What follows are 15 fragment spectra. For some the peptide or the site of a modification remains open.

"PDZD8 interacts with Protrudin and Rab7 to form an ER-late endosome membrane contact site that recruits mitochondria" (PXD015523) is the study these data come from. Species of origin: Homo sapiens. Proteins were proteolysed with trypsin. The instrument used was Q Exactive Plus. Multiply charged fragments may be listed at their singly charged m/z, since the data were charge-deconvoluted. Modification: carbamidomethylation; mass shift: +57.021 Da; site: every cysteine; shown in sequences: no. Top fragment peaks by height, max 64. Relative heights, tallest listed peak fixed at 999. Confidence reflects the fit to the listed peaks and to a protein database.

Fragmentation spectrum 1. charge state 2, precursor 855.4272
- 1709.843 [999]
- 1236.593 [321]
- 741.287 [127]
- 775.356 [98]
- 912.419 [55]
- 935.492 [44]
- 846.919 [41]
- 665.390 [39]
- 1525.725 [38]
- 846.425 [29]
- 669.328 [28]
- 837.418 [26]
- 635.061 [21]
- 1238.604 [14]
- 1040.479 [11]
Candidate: LATSTPVQHPETSGER - 0.90
Elemental formula: C71H116N22O27
Bonds covered: 6 of 15
Source protein: Isoform 2 of Trafficking kinesin-binding protein 1 (TRAK1, Q9UPV9-2)
Protein positions: 584-599
Taxon: Homo sapiens
Peaks accounted for: {"669.328": "y12++", "775.356": "y7", "846.425": "precursor-H2O++", "846.919": "precursor-NH3++", "912.419": "y8", "935.492": "b9", "1040.479": "y9", "1236.593": "y11", "1525.725": "y14", "1709.843": "precursor"}

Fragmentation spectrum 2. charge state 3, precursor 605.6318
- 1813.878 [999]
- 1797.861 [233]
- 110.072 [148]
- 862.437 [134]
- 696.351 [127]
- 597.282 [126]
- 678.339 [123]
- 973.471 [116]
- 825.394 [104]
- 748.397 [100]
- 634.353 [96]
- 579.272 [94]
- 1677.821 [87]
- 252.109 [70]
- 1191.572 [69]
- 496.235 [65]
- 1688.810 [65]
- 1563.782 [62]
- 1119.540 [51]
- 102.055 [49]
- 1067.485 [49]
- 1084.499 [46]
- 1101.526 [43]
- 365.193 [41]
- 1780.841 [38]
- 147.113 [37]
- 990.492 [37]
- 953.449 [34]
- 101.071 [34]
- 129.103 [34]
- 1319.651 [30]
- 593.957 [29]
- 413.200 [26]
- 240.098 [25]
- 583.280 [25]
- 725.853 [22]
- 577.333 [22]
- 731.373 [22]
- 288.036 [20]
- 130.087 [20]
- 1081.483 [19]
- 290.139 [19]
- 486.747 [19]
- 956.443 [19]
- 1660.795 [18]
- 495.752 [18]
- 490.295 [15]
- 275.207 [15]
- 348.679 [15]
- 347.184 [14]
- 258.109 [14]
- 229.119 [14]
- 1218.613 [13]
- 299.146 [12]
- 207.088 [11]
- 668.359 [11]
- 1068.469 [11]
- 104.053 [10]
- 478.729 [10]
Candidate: HNLMTVEQNNGSSQKK - 0.99
Elemental formula: C73H123N25O27S
Bonds covered: 14 of 15
Source protein: Serine/threonine-protein kinase PRP4 homolog (PRP4K, Q13523)
Protein positions: 611-626
Taxon: Homo sapiens
Peaks accounted for: {"101.071": "immonium Q", "102.055": "immonium E", "104.053": "immonium M", "110.072": "immonium H", "129.103": "y1-H2O", "130.087": "y1-NH3", "147.113": "y1", "229.119": "VE internal", "240.098": "EQ-H2O internal", "252.109": "b2", "258.109": "EQ internal", "275.207": "y2", "290.139": "b5-H2O++", "299.146": "b5++", "347.184": "b3-H2O", "348.679": "b6++", "365.193": "b3", "413.200": "b7++", "486.747": "y9-H2O++", "490.295": "y4", "495.752": "y9++", "496.235": "b4", "577.333": "y5", "579.272": "b5-H2O", "597.282": "b5", "634.353": "y6", "668.359": "a6", "678.339": "b6-H2O", "696.351": "b6", "725.853": "y13++", "731.373": "y7-NH3", "748.397": "y7", "825.394": "b7", "862.437": "y8", "953.449": "b8", "973.471": "y9-NH3", "990.492": "y9", "1067.485": "b9", "1101.526": "y10-H2O", "1119.540": "y10", "1218.613": "y11", "1319.651": "y12", "1563.782": "y14", "1660.795": "y15-NH3", "1677.821": "y15"}

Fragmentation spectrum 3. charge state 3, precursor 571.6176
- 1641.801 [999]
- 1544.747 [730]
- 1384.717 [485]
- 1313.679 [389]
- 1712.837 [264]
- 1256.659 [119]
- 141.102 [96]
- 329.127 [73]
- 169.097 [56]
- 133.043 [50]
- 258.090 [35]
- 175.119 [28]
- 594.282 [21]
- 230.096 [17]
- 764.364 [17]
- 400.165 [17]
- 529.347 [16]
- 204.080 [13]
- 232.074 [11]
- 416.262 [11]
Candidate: APCAGPSREEELAAVR - 0.99
Elemental formula: C70H117N23O25S
Bonds covered: 8 of 15
Source protein: Multiple myeloma tumor-associated protein 2 (MMTAG2, Q9BU76)
Protein positions: 56-71
Taxon: Homo sapiens
Peaks accounted for: {"133.043": "immonium C(cam)", "141.102": "a2", "169.097": "b2", "175.119": "y1", "204.080": "CA-CO internal", "230.096": "PC-CO internal", "232.074": "CA internal", "258.090": "PC internal", "329.127": "b3", "400.165": "b4", "416.262": "y4", "529.347": "y5", "764.364": "y14-NH3++", "1256.659": "y11", "1313.679": "y12", "1384.717": "y13", "1544.747": "y14", "1641.801": "y15", "1712.837": "precursor"}

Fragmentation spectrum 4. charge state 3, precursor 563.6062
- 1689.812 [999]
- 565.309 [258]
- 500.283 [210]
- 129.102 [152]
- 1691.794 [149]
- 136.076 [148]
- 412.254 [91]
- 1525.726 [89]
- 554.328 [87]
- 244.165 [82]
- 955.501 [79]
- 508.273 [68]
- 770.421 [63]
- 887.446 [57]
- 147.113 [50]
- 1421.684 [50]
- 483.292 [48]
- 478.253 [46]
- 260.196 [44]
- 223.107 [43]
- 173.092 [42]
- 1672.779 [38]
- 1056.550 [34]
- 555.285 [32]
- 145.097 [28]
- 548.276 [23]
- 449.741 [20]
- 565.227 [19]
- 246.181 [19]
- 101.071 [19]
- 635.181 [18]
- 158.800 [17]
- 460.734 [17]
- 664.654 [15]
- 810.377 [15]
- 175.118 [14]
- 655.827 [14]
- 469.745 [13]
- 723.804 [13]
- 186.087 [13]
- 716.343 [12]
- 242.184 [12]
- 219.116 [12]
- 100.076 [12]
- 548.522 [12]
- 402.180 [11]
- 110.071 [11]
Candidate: YSQKEDKYEEEIK - 0.90
Elemental formula: C74H113N17O28
Bonds covered: 6 of 12
Source protein: Tropomyosin alpha-3 chain (TPM3, P06753)
Protein positions: 215-227
Taxon: Homo sapiens
Peaks accounted for: {"101.071": "immonium Q", "129.102": "y1-H2O", "136.076": "immonium Y", "147.113": "y1", "223.107": "a2", "242.184": "y2-H2O", "260.196": "y2", "460.734": "y7-H2O++", "469.745": "y7++", "655.827": "y10++", "810.377": "y6", "1421.684": "y11-NH3", "1525.726": "y12"}

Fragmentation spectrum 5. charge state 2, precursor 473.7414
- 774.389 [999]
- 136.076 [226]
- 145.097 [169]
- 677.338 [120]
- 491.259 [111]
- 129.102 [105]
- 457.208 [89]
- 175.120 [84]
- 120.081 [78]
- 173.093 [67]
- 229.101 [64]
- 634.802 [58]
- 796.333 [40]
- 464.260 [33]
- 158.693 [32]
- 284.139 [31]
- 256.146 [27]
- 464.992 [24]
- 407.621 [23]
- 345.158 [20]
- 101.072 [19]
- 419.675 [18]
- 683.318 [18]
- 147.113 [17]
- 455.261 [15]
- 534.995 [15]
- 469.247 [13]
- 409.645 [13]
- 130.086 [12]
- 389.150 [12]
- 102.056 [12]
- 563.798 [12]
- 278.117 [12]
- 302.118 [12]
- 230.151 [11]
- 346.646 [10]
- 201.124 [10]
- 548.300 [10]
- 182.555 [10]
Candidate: TAPWNTTR - 0.70 or anything else - 0.30
Peaks accounted for: {"145.097": "a2", "173.093": "b2", "175.120": "y1", "256.146": "PW-CO internal", "284.139": "PW internal", "491.259": "y4", "677.338": "y5", "774.389": "y6"}

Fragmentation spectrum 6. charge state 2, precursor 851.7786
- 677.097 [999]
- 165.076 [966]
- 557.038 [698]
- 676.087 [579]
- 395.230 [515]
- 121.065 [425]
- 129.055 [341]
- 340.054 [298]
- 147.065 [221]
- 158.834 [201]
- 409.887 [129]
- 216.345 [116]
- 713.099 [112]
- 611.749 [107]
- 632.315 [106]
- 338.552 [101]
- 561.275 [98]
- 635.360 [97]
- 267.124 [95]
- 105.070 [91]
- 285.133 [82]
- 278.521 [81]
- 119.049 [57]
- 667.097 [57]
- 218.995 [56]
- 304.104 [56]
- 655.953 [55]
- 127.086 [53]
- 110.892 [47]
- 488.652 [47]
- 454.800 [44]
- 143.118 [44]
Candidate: no confident match

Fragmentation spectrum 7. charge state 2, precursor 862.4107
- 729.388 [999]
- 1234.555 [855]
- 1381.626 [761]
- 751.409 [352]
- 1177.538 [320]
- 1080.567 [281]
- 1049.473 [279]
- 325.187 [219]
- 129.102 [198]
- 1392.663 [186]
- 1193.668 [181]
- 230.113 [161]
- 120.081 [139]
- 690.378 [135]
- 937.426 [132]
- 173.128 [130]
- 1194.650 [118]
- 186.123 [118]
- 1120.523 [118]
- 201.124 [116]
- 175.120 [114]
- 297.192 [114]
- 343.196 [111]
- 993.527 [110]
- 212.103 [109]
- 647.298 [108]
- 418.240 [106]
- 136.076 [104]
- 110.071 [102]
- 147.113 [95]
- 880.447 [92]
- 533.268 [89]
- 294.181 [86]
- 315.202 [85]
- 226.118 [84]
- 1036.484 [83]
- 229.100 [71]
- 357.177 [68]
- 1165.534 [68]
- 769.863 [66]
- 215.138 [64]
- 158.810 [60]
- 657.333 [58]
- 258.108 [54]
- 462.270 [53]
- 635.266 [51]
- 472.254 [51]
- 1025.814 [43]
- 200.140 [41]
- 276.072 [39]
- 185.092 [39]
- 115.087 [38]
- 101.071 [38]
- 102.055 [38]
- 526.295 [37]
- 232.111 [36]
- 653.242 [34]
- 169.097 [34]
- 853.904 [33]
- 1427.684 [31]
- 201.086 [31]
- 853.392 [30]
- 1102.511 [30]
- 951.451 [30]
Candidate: unidentified

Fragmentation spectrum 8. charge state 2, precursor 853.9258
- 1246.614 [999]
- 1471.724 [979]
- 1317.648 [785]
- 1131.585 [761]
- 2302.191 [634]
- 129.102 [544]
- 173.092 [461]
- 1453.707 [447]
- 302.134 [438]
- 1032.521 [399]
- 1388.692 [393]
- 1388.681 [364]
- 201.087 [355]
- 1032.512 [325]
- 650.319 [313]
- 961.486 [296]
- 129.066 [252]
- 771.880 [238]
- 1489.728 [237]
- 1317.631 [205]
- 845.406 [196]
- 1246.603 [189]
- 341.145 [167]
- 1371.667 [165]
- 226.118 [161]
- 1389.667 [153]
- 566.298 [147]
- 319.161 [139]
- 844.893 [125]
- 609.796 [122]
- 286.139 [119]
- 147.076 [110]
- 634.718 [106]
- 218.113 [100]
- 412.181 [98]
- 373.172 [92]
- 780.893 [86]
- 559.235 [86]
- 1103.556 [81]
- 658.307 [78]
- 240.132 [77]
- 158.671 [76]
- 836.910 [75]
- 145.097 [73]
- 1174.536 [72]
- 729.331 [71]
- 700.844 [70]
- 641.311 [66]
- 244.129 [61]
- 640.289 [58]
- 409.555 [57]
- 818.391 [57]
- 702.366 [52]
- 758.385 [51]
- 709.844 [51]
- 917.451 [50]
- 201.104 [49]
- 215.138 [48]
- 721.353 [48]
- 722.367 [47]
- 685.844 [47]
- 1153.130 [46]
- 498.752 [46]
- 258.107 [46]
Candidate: unidentified

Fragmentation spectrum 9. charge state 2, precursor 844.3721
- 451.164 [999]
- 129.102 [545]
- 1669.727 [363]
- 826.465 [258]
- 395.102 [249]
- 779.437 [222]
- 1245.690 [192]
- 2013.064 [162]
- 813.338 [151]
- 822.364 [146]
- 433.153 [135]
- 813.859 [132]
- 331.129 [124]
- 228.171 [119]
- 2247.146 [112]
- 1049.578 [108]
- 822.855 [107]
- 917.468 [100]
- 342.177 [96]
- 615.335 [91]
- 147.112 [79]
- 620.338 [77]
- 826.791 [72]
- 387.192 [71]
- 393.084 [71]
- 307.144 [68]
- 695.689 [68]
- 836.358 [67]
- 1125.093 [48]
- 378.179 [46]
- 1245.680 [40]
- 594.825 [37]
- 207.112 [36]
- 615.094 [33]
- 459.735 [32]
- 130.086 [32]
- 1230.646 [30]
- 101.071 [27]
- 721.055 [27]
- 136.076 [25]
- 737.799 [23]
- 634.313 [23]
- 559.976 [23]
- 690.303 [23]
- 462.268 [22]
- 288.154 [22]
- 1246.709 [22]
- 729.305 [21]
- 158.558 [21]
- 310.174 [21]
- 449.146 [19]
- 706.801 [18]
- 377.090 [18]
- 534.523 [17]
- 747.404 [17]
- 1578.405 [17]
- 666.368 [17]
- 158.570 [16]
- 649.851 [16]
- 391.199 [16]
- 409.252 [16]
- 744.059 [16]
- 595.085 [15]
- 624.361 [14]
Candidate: unidentified

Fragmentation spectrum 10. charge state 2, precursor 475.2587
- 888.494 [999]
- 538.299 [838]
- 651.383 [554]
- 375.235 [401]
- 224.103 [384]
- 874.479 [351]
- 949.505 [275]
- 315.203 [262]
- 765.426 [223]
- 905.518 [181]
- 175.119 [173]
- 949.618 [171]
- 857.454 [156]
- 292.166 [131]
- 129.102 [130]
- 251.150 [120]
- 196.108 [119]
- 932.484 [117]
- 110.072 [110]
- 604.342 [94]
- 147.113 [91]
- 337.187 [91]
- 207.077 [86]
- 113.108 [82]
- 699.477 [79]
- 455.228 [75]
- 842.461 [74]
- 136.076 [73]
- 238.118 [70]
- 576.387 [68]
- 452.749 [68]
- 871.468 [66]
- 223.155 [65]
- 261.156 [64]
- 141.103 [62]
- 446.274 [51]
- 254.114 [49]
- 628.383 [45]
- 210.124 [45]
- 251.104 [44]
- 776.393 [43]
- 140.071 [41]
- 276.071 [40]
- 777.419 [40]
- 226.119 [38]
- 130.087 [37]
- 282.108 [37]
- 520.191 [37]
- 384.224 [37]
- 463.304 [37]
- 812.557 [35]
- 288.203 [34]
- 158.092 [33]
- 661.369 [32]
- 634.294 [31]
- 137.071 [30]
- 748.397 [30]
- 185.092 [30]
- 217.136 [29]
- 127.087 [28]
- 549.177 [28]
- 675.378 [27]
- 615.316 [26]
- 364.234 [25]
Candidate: not identified

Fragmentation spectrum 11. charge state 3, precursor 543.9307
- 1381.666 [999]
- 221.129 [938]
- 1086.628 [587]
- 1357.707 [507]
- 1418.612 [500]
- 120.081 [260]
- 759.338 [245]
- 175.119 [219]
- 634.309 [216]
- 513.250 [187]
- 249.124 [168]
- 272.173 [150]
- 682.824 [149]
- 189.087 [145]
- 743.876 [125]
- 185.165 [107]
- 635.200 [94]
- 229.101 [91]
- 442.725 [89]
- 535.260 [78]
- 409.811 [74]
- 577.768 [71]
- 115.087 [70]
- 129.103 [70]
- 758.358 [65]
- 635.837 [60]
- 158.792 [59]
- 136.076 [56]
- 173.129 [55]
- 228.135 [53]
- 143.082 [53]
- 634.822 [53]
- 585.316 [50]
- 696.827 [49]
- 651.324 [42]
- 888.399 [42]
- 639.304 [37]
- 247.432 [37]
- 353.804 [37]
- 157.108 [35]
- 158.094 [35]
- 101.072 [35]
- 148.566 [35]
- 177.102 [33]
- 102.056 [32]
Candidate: unassigned

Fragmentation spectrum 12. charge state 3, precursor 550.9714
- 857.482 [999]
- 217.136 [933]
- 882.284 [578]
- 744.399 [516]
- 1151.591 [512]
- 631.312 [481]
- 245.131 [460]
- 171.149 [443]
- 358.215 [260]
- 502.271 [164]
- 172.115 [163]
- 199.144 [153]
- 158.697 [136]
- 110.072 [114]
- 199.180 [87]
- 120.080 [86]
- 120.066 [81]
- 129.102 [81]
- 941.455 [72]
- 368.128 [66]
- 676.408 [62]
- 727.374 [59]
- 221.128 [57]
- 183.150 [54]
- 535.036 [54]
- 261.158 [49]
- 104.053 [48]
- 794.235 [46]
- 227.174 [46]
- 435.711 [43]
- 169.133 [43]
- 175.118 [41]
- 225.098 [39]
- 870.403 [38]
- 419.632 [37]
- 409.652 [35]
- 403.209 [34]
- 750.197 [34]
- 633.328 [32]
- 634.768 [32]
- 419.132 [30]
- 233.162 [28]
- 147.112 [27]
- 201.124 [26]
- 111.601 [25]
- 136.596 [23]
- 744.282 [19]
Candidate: unassigned

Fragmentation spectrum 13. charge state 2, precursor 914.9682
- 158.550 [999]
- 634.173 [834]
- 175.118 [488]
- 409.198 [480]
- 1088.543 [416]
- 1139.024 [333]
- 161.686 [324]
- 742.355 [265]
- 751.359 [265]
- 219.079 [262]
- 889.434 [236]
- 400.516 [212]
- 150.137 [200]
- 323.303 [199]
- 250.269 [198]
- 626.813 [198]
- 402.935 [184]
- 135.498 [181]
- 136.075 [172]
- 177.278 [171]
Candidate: no confident match

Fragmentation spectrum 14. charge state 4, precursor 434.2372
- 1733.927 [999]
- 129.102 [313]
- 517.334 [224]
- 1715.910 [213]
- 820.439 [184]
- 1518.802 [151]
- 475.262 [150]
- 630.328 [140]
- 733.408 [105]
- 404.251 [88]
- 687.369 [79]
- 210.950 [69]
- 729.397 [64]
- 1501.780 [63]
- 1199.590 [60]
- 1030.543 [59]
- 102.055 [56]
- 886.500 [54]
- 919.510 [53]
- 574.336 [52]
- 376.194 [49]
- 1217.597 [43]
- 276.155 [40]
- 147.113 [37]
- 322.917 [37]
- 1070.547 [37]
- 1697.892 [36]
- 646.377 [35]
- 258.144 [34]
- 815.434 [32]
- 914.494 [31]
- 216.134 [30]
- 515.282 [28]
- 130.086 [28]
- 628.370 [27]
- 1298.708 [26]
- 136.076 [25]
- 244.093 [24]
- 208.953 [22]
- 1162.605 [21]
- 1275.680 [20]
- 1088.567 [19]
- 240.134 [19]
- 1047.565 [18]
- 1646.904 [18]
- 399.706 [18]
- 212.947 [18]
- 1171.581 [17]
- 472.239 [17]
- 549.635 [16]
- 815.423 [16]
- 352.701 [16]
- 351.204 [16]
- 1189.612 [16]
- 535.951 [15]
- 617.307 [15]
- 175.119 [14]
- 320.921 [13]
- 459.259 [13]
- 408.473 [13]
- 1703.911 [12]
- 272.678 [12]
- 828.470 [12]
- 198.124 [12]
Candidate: KSATARNLGLYGPTER - 0.30 or anything else - 0.70
Peaks accounted for: {"102.055": "immonium E", "136.076": "immonium Y", "175.119": "y1", "198.124": "b2-H2O", "216.134": "b2", "459.259": "b5", "535.951": "y15+++", "729.397": "b7", "1275.680": "y11", "1501.780": "y14-NH3", "1518.802": "y14", "1733.927": "precursor"}

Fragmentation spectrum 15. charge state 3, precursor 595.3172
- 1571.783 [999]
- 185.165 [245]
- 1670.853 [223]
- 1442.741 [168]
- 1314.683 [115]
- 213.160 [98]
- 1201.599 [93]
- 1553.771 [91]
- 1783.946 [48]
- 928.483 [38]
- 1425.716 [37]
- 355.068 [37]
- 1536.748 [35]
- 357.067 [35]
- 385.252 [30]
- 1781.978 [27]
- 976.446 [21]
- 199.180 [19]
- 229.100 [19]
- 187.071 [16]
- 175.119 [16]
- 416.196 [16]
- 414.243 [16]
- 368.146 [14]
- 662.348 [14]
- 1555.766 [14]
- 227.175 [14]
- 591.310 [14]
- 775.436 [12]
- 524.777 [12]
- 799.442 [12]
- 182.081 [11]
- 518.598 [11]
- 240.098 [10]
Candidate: no peptide assigned